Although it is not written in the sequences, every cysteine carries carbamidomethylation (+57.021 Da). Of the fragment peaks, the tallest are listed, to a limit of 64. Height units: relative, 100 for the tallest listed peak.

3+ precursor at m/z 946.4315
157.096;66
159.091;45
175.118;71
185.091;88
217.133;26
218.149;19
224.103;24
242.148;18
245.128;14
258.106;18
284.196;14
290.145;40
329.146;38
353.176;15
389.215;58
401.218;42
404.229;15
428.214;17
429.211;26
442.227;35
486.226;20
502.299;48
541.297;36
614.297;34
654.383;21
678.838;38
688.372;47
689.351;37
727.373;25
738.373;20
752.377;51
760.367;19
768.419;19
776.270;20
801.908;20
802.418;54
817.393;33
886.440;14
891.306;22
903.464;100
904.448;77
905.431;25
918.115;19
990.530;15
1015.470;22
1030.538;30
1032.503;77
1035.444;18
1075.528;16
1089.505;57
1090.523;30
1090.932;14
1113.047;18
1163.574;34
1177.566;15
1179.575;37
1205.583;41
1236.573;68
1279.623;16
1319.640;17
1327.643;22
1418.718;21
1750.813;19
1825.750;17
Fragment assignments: y1 +R = 175.118, y2 +D = 290.145, y3 +V = 389.215, y4 +I = 502.299, y5 +W = 688.372, y6 +N = 802.418, y7 +T = 903.464, y8 +E = 1032.503, y9 +F = 1179.575, y15 = 1825.750, y17++ +PF = 1035.444, b4 = 428.214, b5 +L = 541.297, b6 +I = 654.383, b7 +N = 768.419, y7-NH3 = 886.440, y8-NH3 = 1015.470, int AEQ = 329.146, int AEQL = 442.227, imm. W = 159.091
Sequence: VAEQLINPFGEDDDDFETNWIVDR - confident
PTMs: none
Formula: C125H181N31O45
Monoisotopic mass: 2836.2828 Da
Explained intensity: 39%
Cleavages seen: 14 of 23
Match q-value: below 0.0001
Protein: Bestrophin-1 (BEST1, O76090)
Species: Homo sapiens
Residues whose order the peaks leave open: V1-Q4, P8-F9, G10-D15

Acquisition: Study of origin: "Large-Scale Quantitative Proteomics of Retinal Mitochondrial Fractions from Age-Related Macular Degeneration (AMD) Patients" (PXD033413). The sample is from Homo sapiens. Recorded for this sample: material: retinal pigment epithelium, organelle-enriched fraction; clinical group: early AMD (Minnesota Grading System stage 2). Digestion was done with trypsin. Note that the instrument was Orbitrap Fusion Lumos.